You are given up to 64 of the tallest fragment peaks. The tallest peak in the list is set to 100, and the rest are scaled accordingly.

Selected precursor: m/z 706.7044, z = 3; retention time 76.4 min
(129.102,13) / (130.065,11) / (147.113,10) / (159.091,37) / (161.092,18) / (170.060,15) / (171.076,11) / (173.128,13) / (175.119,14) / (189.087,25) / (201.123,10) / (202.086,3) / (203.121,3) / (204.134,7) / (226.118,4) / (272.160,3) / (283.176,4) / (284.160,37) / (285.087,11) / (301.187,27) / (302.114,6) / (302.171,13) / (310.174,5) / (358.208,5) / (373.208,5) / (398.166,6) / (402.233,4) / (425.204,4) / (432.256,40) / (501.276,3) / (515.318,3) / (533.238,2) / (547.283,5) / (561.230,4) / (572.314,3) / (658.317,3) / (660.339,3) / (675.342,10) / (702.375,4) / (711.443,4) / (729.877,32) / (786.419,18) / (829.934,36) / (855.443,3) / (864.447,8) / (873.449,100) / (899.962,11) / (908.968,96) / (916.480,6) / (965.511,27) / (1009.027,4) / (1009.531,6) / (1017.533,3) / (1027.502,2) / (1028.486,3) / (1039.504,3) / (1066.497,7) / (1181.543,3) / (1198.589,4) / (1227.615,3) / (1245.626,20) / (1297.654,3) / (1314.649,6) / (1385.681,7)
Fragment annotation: 175.119 -> y1+ +R | 432.256 -> y4+ +GVT | 675.342 -> y6+ +QD | 916.480 -> y9+ +GAI | 1017.533 -> y10+ +T | 1245.626 -> y12+ +PM | 729.877 -> y14++ +GR | 829.934 -> y16++ +SI | 873.449 -> y17++ +S | 908.968 -> y18++ +A | 965.511 -> y19++ +L | 1009.027 -> y20++ +S | 189.087 -> b2+ +TS | 302.171 -> b3+ +L | 373.208 -> b4+ +A | 786.419 -> b16++ | 358.208 -> y3-NH3+ | 658.317 -> y6-NH3+ | 1227.615 -> y12-H2O+ | 864.447 -> y17-H2O++ | 899.962 -> y18-H2O++ | 171.076 -> b2-H2O+ | 284.160 -> b3-H2O+ | 161.092 -> a2+ | 173.128 -> int(SL-CO) | 201.123 -> int(SL) | 272.160 -> int(SLA) | 1009.531 -> y20++ M+1
What it could be:
* TSLASSIGRPMTGAIQDGVTR: 0.99
Modified residues: none
Elemental formula: C87H152N28O31S
Calculated mass: 2117.0899 Da
Precursor mass error: +0.7 ppm
Matched intensity: 70%
Backbone bonds with an ion: 13 of 20
Organism: Homo sapiens
Stretches of unproven order: S6-I7, G8-R9, P10-M11, G13-I15, G18-T20

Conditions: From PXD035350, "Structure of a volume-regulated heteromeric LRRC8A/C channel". Organisms in this study: Homo sapiens and Mus musculus. Proteins were cut into peptides with trypsin. Data acquired on Orbitrap Exploris 480.